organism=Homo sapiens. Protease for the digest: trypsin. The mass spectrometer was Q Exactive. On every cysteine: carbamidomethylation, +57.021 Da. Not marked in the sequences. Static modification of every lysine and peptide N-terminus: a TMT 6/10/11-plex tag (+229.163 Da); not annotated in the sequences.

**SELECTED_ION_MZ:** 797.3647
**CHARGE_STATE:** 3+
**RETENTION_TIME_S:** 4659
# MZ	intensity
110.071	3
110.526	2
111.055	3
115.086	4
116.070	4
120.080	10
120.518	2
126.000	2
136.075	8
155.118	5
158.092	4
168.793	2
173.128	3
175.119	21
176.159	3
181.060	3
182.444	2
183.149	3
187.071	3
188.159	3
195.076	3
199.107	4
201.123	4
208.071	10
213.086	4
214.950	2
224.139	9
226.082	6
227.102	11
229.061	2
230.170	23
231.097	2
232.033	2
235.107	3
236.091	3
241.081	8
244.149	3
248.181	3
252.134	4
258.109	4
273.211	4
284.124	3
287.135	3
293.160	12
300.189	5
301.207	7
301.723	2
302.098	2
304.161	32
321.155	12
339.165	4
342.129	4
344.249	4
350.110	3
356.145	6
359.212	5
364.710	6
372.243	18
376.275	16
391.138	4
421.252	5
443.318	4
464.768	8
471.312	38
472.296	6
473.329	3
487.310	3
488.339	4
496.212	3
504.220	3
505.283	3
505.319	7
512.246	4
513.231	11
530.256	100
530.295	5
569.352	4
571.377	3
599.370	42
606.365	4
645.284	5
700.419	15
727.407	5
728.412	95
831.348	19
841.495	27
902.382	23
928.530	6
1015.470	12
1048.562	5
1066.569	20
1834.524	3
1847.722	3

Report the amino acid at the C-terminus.
The residue is arginine (R).

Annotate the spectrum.
158.09,y1-17
173.13,internal LS-28
175.12,y1
187.07,internal GE
199.11,internal PE-28
201.12,internal LS
213.09,internal DP
227.10,internal PE
230.17,tag ion
258.11,internal QE
273.21,a1
287.14,y2-17
301.21,b1
302.10,internal GED
304.16,y2
342.13,internal EDP
344.25,a2
356.15,internal PEE
372.24,b2
443.32,a3
471.31,b3
512.25,y4-18
513.23,y4-17
530.26,y4
571.38,a4
599.37,b4
645.28,y5
700.42,a5
728.41,b5
831.35,y7
841.50,b6
902.38,y8
928.53,b7
1015.47,y9

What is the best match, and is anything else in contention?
{"AAVQELSS[Phospho]S[Phospho]ILAGEDPEER": "secure"}

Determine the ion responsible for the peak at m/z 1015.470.
Ion y9 is the peak at m/z 1015.470: the last 9 residues (LAGEDPEER), charge 1+.

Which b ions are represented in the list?
b1, b2, b3, b4, b5, b6 and b7.